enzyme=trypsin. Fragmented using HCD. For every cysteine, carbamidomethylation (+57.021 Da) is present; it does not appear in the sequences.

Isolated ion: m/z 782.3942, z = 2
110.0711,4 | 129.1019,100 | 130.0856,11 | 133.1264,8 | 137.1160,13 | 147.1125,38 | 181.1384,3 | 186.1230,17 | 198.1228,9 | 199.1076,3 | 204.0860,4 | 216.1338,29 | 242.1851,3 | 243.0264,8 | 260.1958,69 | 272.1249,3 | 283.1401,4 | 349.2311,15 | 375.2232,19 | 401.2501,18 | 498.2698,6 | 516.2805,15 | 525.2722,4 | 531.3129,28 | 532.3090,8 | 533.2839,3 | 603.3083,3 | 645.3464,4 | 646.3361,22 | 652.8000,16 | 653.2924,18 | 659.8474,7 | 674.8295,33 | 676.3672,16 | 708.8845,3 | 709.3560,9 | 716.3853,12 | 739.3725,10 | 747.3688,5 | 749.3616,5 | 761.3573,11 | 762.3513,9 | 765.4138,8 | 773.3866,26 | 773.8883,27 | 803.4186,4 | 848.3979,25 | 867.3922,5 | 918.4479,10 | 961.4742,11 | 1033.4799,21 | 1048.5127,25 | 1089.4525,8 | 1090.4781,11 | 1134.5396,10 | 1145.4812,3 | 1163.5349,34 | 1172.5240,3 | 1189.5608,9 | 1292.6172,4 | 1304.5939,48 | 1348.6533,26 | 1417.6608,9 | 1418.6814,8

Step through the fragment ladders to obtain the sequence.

The uncharged mass of the precursor at m/z 782.3942 (2+) is 1562.774 Da.

y ions, from the C-terminus, starting at water plus a proton (19.018):
y1 147.1125: +128.0947 = K
y2 260.1958: +113.0833 = L/I
y3 375.2232: +115.0274 = D
y 531.3129: +156.0897 = a gap consistent with R, or G + V
y 646.3361: +115.0232 = D
y 761.3573: +115.0212 = D
y 848.3979: +87.0406 = S
y 961.4742: +113.0763 = L/I
y 1048.5127: +87.0385 = S
y 1163.5349: +115.0222 = D
y 1348.6533: +185.1184 = a gap consistent with G + K
The gap from the last y ion to the whole peptide (MH+) is 215.13, which corresponds to a gap consistent with K + S

b ladder as read from the N-terminus, with a proton (1.007) as the base:
b2 216.1338: +215.1265 = a gap consistent with K + S
b4 401.2501: +185.1163 = a gap consistent with G + K
b5 516.2805: +115.0304 = D
b6 603.3083: +87.0278 = S
b7 716.3853: +113.0770 = L/I
b8 803.4186: +87.0333 = S
b9 918.4479: +115.0293 = D
b10 1033.4799: +115.0320 = D
b12 1189.5608: +156.0809 = a gap consistent with G + V
b13 1304.5939: +115.0331 = D
b14 1417.6608: +113.0669 = L/I
Last b ion to whole peptide (MH+, less water): 128.11 = K

Result: (215.1265 Da)(185.1163 Da)DSLSDD(156.0809 Da)DLK, incomplete where a mass is shown. L is written for L/I.

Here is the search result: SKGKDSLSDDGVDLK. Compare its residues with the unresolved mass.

- SK: calculated 215.127, observed 215.1265
- GK: calculated 185.116, observed 185.1163
- GV: calculated 156.090, observed 156.0809
The peptide's calculated mass is 1562.779 Da.

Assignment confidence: very high
Fragment annotation: y1-H2O 129.1019, y2 260.1958, b13 1304.5939, y1 147.1125, y11 1163.5349, y13++ 674.8295, b2 216.1338, y5 531.3129, prec-NH3++ 773.8883, prec-H2O++ 773.3866, y13 1348.6533, y10 1048.5127, y8 848.3979, y6 646.3361, b10 1033.4799, y3 375.2232, b4 401.2501, int(KG) 186.1230, b13++ 652.8000, b5 516.2805, b7 716.3853, y9 961.4742, y1-NH3 130.0856, y7 761.3573, b9 918.4479, b12 1189.5608, b14 1417.6608, b2-H2O 198.1228, b5-H2O 498.2698, b8 803.4186, b2-NH3 199.1076, int(DGV) 272.1249, y2-H2O 242.1851, b12-NH3 1172.5240, b6 603.3083